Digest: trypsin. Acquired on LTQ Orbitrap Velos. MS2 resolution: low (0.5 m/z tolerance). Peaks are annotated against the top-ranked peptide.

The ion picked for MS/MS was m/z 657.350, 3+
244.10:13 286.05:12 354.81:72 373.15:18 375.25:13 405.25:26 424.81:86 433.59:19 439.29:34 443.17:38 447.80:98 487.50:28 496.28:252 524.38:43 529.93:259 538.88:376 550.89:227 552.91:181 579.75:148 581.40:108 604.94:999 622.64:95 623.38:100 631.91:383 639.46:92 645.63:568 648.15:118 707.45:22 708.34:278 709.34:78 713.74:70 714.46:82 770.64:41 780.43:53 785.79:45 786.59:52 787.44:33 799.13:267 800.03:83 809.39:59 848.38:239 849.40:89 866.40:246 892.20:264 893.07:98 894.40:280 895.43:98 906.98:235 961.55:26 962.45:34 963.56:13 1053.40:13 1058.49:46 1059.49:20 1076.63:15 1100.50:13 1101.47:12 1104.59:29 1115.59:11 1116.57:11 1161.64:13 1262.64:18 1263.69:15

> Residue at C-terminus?
Lysine (K).

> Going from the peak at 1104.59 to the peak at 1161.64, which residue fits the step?
The residue mass of glycine (G) is 57.02, which matches the gap of 57.05.

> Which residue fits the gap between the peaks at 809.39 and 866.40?
They sit 57.01 apart, and that matches glycine (G) (residue mass 57.02).

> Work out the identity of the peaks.
  524.38 y4
  708.34 y6 +PS
  354.81 y6(2+)
  809.39 y7 +T
  405.25 y7(2+)
  866.40 y8 +G
  1076.63 y10 +PL
  538.88 y10(2+)
  780.43 b6
  894.40 b7 +N
  447.80 b7(2+)
  496.28 b8(2+) +P
  1104.59 b9 +L
  552.91 b9(2+)
  1161.64 b10 +G
  581.40 b10(2+)
  1262.64 b11 +T
  631.91 b11(2+)
  848.38 y8-H2O
  424.81 y8-H2O(2+)
  961.55 y9-H2O
  962.45 y9-NH3
  1058.49 y10-H2O
  529.93 y10-H2O(2+)
  709.34 y6 M+1
  849.40 y8-H2O M+1
  895.43 b7 M+1
  963.56 y9-NH3 M+1
  1059.49 y10-H2O M+1
  1263.69 b11 M+1

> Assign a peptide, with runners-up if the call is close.
  VR[Label:13C(6)]EEIFNPLGTPSQNMK[Label:2H(4)] | 0.99

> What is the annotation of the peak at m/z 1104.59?
It is b9 at m/z 1104.59: the first 9 residues (VREEIFNPL), charge 1+.

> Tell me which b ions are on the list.
b6, b7, b8, b9, b10 and b11.